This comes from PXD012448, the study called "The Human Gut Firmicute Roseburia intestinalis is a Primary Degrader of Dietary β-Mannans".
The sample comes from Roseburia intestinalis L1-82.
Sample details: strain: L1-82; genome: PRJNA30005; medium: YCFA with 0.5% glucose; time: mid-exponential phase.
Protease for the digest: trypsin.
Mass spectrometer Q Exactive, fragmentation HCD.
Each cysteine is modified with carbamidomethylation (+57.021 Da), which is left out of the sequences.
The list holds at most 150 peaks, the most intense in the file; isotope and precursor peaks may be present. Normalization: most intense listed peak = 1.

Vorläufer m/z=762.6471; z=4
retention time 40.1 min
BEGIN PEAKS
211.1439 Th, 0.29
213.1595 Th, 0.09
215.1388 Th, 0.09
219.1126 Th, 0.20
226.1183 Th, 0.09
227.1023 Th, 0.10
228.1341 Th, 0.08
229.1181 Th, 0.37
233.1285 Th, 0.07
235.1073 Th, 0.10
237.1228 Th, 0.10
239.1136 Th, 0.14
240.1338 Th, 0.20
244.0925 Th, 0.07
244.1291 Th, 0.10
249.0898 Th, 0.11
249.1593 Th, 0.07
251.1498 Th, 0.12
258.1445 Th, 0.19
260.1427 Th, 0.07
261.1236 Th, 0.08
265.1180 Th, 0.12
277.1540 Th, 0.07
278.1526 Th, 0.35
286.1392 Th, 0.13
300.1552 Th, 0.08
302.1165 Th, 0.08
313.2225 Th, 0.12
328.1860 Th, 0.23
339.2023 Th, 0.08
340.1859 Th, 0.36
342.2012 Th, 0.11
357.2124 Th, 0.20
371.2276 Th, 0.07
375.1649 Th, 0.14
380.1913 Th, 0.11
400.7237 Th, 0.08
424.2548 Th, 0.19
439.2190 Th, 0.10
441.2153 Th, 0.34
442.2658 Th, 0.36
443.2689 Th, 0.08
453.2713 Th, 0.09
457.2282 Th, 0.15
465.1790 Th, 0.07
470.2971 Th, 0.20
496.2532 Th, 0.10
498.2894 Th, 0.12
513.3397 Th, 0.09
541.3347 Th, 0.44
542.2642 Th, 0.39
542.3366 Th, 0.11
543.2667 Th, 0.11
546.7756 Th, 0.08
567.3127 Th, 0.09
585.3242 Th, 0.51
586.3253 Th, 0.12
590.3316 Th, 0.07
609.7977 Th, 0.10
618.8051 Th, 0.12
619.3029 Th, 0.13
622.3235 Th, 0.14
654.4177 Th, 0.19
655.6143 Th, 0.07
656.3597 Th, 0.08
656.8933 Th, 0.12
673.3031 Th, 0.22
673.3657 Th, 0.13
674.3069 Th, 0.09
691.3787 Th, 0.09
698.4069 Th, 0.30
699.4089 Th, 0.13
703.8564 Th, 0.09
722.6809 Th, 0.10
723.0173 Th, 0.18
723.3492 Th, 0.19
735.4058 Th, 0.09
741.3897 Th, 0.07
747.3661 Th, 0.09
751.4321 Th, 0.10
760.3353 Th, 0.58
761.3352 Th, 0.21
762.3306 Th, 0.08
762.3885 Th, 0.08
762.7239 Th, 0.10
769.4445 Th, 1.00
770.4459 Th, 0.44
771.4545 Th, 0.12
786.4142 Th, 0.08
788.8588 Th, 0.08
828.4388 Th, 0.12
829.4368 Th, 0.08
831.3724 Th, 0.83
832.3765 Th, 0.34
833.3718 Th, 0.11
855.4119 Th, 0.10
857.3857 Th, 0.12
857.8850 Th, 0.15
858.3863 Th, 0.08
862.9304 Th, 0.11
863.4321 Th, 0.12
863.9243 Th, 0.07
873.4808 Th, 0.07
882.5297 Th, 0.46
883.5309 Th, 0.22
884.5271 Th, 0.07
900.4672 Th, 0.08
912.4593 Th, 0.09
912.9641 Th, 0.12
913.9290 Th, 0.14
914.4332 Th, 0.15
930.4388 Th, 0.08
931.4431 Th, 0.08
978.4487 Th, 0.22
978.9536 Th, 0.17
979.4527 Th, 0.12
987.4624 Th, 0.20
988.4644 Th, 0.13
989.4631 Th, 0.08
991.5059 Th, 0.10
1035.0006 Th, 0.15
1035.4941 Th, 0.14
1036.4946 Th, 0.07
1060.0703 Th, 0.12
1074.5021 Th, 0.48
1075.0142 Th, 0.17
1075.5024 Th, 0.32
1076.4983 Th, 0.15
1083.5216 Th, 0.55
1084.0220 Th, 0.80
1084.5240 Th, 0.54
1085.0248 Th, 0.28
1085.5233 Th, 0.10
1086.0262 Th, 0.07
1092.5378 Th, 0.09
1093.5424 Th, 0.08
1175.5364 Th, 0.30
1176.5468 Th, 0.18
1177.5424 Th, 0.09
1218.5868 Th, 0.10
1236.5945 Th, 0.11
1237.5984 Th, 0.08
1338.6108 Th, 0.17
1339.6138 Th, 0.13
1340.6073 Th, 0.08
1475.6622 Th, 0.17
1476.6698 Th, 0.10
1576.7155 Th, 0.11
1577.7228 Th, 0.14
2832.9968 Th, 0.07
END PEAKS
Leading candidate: AIKEVIDIPLELHTHYTSGVASMTYMK
Match confidence: 99%
Formula: C137H219N33O41S2 | Error: +2.8 ppm | Protein's organism: Roseburia intestinalis | Measured neutral mass: 3046.559 Da | Order not fixed by the main ion series: A1-K3, M26-K27
Fragment ions:
- y2+, 278.1526
- y3+, 441.2153
- y4+, 542.2642
- y5+, 673.3031
- y6+, 760.3353
- y7+, 831.3724
- y8+, 930.4388
- y9+, 987.4624
- y10+, 1074.5021
- y11+, 1175.5364
- y12+, 1338.6108
- y13+, 1475.6622
- y14+, 1576.7155
- y14++, 788.8588
- y15++, 857.3857
- y16++, 913.9290
- y17++, 978.4487
- y18++, 1035.0006
- y19++, 1083.5216
- y19+++, 722.6809
- y24+++, 912.4593
- b3+, 313.2225
- b4+, 442.2658
- b5+, 541.3347
- b6+, 654.4177
- b7+, 769.4445
- b8+, 882.5297
- y2-H2O+, 260.1427
- y2-NH3+, 261.1236
- b4-H2O+, 424.2548
- b7-H2O+, 751.4321
- a5+, 513.3397
- internal IP, 211.1439
- internal VI, 213.1595
- internal SGV-H2O, 226.1183
- internal GVA, 228.1341
- internal EV, 229.1181
- internal YT-CO, 237.1228
- internal HT, 239.1136
- internal KE-H2O, 240.1338
- internal SGV, 244.1291
- internal LH, 251.1498
- internal KE, 258.1445
- internal YT, 265.1180
- internal VID, 328.1860
- internal KEV-H2O, 339.2023
- internal PLE, 340.1859
- internal EVI, 342.2012
- internal KEV, 357.2124
- internal IKE, 371.2276
- internal ELH, 380.1913
- internal IPLE, 453.2713
- internal EVID, 457.2282
- internal IKEV, 470.2971
- internal PLELH, 590.3316
- internal PLELHT, 691.3787
- b4+ isotope, 443.2689
- b5+ isotope, 542.3366
- y4+ isotope, 543.2667
- y5+ isotope, 674.3069
- y19+++ isotope, 723.0173
- y19+++ 2nd isotope, 723.3492
- y6+ isotope, 761.3352
- b7+ isotope, 770.4459
- b7+ 2nd isotope, 771.4545
- y7+ isotope, 832.3765
- y15++ isotope, 857.8850
- y15++ 2nd isotope, 858.3863
- b8+ isotope, 883.5309
- b8+ 2nd isotope, 884.5271
- y16++ isotope, 914.4332
- y8+ isotope, 931.4431
- y17++ isotope, 978.9536
- y17++ 2nd isotope, 979.4527
- y9+ isotope, 988.4644
- y9+ 2nd isotope, 989.4631
- y18++ isotope, 1035.4941
- y10+ isotope, 1075.5024
- y10+ 2nd isotope, 1076.4983
- y19++ isotope, 1084.0220
- y19++ 2nd isotope, 1084.5240
- y19++ 3rd isotope, 1085.0248
- y11+ isotope, 1176.5468
- y11+ 2nd isotope, 1177.5424
- y12+ isotope, 1339.6138
- y12+ 2nd isotope, 1340.6073
- y13+ isotope, 1476.6698
- y14+ isotope, 1577.7228